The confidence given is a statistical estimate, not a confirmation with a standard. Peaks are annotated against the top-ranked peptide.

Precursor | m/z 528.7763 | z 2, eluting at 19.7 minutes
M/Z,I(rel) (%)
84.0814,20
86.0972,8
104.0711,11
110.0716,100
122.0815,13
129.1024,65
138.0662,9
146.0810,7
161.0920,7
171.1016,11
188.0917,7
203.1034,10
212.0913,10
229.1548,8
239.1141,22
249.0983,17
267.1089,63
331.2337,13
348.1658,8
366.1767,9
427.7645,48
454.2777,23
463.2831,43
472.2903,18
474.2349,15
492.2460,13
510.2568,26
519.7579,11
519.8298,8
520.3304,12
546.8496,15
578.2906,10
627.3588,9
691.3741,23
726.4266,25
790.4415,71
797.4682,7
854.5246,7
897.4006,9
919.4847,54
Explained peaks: {"y6": 578.2906, "y7": 691.3741, "y8": 790.4415, "y9": 919.4847, "b2": 267.1089, "b3": 366.1767, "b2-H2O": 249.0983, "b3-H2O": 348.1658, "a2": 239.1141, "imm L/I": 86.0972, "imm H": 110.0716}
Call: HEVLTRGSSA
P(correct): 0.90
Elemental formula: C43H73N15O16
Error: +2.0 ppm
Explained intensity: 44%
Cleavages seen: 4 of 9
From protein: Abscission/NoCut checkpoint regulator (ZFYVE19, Q96K21)
Protein positions: 129-138
Taxon: Homo sapiens
Residues whose order the peaks leave open: T5-A10

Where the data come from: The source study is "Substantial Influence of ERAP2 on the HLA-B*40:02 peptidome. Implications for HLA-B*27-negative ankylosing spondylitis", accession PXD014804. The biological material was derived from Homo sapiens. Recorded for this sample: strain: HMy2.C1R transfected with HLA-B*40:02; material: B lymphoblastoid cells; extract: HLA class I-bound peptides (W6/32 immunoaffinity, acid elution). Digestion protocol: none (no protease). Setup: Q Exactive, HCD.